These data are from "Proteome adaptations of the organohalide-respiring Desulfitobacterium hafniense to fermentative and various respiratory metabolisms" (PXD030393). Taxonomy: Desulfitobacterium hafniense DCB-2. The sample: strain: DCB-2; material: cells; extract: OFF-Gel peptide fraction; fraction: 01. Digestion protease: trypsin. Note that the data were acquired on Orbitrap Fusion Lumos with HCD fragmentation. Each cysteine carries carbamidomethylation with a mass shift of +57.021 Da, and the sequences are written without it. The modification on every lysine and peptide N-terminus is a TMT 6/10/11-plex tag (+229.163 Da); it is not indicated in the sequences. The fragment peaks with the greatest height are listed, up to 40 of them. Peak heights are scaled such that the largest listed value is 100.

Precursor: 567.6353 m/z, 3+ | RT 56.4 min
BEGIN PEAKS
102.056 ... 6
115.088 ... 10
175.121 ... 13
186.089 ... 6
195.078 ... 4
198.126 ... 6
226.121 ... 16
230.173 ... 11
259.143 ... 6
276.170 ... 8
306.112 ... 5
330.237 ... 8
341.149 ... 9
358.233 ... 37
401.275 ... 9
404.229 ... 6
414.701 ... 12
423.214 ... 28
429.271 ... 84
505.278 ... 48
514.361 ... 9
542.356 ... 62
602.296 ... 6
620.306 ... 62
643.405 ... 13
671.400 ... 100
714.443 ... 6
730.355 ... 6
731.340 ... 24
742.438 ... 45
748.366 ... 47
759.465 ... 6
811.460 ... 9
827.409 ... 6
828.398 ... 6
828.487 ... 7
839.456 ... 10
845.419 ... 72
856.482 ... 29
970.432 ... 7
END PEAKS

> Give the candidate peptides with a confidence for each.
QALEANPQDTQTR
Confidence in the match: confident, 99%

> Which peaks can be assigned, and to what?
102.056 [imm(E)], 175.121 [y1], 186.089 [int(AN)], 198.126 [int(PQ-CO)], 226.121 [int(PQ)], 230.173 [tag ion], 259.143 [y2-NH3], 276.170 [y2], 330.237 [a1], 341.149 [int(PQD)], 358.233 [b1], 401.275 [a2], 404.229 [y3], 414.701 [y7-NH3(2+)], 423.214 [y7(2+)], 429.271 [b2], 505.278 [y4], 514.361 [a3], 542.356 [b3], 602.296 [y5-H2O], 620.306 [y5], 643.405 [a4], 671.400 [b4], 714.443 [a5], 730.355 [y6-H2O], 731.340 [y6-NH3], 742.438 [b5], 748.366 [y6], 827.409 [y7-H2O], 828.398 [y7-NH3], 828.487 [a6], 839.456 [b6-NH3], 845.419 [y7], 856.482 [b6]

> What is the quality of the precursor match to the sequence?
Computed m/z 567.6303, giving +8.7 ppm error.

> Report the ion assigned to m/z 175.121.
The peak at m/z 175.121 belongs to y1, i.e. the last residue (R), charge 1+.

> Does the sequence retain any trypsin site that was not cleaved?
It has none.

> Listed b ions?
b1, b2, b3, b4, b5 and b6.